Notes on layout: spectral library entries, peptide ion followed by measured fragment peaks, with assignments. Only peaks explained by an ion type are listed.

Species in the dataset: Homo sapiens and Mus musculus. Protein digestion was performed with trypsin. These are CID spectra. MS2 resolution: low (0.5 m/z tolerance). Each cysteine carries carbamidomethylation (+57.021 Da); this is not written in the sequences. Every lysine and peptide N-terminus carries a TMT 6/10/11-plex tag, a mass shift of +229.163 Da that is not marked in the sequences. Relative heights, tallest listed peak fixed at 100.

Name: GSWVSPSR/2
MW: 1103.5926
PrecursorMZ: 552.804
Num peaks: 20
287.26 5 b1
342.12 15 y3-NH3
346.17 3 a2
359.09 7 y3
374.27 9 b2
446.11 9 y4
528.25 27 y5-NH3
529.20 5 y5-NH3+i
543.84 100 precursor-H2O(2+)
545.18 12 y5
560.23 14 b3
561.31 3 b3+i
659.20 33 b4
660.13 7 b4+i
714.26 5 y6-NH3
731.14 9 y6
732.10 3 y6+i
746.31 56 b5
930.41 21 b7
931.54 5 b7+i
How sure: 0.95